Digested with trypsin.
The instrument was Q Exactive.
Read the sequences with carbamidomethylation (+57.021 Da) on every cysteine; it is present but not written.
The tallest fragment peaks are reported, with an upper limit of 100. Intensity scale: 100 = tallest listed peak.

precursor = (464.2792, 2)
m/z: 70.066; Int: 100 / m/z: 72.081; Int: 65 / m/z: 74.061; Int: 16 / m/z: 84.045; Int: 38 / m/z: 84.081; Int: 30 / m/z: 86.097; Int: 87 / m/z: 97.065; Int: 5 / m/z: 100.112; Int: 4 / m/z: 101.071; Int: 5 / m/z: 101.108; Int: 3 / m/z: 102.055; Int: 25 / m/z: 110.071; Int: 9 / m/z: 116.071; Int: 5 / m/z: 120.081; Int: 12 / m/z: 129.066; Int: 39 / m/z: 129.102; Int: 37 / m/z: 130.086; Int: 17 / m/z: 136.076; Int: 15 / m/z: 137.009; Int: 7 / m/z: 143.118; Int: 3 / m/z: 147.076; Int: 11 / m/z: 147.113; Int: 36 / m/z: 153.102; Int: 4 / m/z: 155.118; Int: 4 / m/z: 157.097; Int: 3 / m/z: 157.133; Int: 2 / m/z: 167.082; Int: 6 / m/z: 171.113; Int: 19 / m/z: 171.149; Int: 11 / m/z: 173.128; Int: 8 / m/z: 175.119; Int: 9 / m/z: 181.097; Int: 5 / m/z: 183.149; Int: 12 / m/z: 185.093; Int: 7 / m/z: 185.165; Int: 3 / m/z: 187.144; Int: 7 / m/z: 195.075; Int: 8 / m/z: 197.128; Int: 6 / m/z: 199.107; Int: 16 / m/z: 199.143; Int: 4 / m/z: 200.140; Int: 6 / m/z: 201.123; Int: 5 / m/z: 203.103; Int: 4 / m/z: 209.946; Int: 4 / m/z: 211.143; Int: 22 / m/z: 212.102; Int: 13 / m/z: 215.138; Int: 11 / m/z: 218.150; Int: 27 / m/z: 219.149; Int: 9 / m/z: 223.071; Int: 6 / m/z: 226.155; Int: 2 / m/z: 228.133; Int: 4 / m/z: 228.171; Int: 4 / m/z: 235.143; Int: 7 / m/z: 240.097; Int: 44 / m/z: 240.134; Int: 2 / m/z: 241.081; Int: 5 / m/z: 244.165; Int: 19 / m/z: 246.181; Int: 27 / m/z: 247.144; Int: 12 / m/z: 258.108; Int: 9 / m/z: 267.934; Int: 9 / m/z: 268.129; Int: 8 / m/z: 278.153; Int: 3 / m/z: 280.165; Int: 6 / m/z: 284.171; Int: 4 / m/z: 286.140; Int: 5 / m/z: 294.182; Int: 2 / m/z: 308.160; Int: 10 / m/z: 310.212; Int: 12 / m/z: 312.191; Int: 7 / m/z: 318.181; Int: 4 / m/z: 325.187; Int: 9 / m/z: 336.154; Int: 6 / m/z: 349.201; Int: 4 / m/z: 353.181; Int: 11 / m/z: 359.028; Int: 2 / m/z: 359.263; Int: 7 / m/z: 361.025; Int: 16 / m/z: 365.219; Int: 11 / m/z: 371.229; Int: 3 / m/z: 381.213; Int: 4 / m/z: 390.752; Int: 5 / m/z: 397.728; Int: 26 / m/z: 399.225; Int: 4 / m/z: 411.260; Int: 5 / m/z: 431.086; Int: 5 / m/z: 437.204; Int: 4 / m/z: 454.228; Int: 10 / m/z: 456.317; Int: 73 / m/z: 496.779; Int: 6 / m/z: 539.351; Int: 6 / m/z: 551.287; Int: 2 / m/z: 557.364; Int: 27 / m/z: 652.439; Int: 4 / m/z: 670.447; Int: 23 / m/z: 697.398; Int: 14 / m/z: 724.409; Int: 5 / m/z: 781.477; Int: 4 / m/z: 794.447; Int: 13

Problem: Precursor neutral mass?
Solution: 926.544 Da, i.e. (m/z − 1.00728) × 2.

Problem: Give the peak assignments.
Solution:
147.113 → y1 +K
246.181 → y2 +V
359.263 → y3 +L
456.317 → y4 +P
557.364 → y5 +T
670.447 → y6 +L
258.108 → b2 +EQ
129.102 → y1-H2O
130.086 → y1-NH3
228.171 → y2-H2O
539.351 → y5-H2O
652.439 → y6-H2O
781.477 → y7-NH3
390.752 → y7-H2O^2
240.097 → b2-H2O
241.081 → b2-NH3
353.181 → b3-H2O
454.228 → b4-H2O
551.287 → b5-H2O
102.055 → a1
171.113 → int(TP-CO)
181.097 → int(TP-H2O)
183.149 → int(PL-CO)
187.144 → int(LT-CO)
197.128 → int(LT-H2O)
199.107 → int(TP)
211.143 → int(PL)
215.138 → int(LT)
294.182 → int(LTP-H2O)
310.212 → int(PLV)
312.191 → int(LTP)
411.260 → int(TPLV)
70.066 → Imm-P
72.081 → Imm-V
74.061 → Imm-T
84.045 → Imm-E-H2O
84.081 → Imm-K-NH3
86.097 → Imm-L/I
101.071 → Imm-Q
101.108 → Imm-K

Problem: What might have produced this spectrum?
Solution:
1. EQLTPLVK (0.99)

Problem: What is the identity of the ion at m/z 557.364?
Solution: Ion y5 is the peak at m/z 557.364: the last 5 residues (TPLVK), charge 1+.

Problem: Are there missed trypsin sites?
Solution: It has none.

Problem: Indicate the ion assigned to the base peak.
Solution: The peak at m/z 70.066 comes from Imm-P, that is, the immonium ion of proline.

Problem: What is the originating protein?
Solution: Apolipoprotein A-II (APOA2, P02653, Macaca mulatta), residues 47 to 54 (other genes whose proteins hold it: 1).